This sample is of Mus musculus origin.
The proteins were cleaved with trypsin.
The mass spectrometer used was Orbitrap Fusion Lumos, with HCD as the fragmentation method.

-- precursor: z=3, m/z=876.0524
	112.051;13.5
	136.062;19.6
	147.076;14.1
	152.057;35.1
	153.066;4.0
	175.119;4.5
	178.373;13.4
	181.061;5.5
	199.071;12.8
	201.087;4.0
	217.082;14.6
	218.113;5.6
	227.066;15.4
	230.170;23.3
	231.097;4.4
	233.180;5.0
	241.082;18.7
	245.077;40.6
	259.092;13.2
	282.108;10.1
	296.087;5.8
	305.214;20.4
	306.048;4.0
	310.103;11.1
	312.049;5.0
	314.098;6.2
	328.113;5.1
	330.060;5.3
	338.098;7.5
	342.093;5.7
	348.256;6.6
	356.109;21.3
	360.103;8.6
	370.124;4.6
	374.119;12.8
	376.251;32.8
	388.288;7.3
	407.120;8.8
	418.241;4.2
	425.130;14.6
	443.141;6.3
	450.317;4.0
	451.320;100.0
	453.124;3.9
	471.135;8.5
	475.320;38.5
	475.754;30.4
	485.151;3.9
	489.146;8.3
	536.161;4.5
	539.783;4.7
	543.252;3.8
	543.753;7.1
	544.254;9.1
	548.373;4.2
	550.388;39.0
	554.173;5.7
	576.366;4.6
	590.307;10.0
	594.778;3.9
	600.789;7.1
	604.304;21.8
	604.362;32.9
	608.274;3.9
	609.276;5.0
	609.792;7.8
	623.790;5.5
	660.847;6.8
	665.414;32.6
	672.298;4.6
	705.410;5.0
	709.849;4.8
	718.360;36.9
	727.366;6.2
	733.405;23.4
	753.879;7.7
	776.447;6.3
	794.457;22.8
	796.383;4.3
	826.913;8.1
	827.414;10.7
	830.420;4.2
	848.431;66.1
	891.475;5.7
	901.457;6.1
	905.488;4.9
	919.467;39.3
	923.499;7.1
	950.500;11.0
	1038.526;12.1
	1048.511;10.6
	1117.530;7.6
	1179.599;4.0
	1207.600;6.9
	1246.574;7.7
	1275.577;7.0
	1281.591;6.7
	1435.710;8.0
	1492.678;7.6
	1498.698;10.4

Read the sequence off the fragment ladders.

The precursor appears at m/z 876.0524 with charge 3+; its neutral mass is 2625.135 Da.

Reading the y ions from the C-terminus, with water plus a proton (19.018) as the start:
y1 451.320: +432.302 = K(+304.21)
y2 550.388: +99.068 = V
y3 665.414: +115.026 = D
y4 794.457: +129.043 = E
y5 923.499: +129.042 = E
y6 1038.526: +115.027 = D
From the last y ion up to MH+: 1587.62 = an unread stretch

b series, reading in from the N-terminus, initial value a proton (1.007):
b1 376.251: +375.244 = A with the terminal +304.21
b2 475.320: +99.069 = V
b3 604.362: +129.042 = E
b4 733.405: +129.043 = E
b5 848.431: +115.026 = D
b6 919.467: +71.036 = A
b7 1048.511: +129.044 = E

b 1048.511 plus y 1038.526 differs from the neutral mass plus two protons by 540.11 = an unread stretch

Sequence with mass gaps: (tmtpro)-AVEEDAE<gap 540.11>DEEDVK(tmtpro).

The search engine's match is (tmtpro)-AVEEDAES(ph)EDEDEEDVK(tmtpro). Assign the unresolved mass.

540.11 = S(ph)EDE (calculated 540.110)
The peptide's calculated mass is 2625.135 Da.

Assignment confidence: secure, 99%
Fragment assignments: y1 (451.32), b5 (848.43), b6 (919.47), y2 (550.39), b2 (475.32), b3 (604.36), b1 (376.25), y3 (665.41), b4 (733.41), y4 (794.46), EED-H2O internal (356.11), intact tag (305.21), EED internal (374.12), y6 (1038.53), b7 (1048.51), DED internal (360.10), EDED internal (489.15), b9-H3PO4 (1246.57), b8-H3PO4 (1117.53), y5 (923.50), a1 (348.26), y4-H2O (776.45), b6-H2O (901.46), a6 (891.48), DED-H2O internal (342.09), a4 (705.41), y5-H2O (905.49), a3 (576.37), b5-H2O (830.42)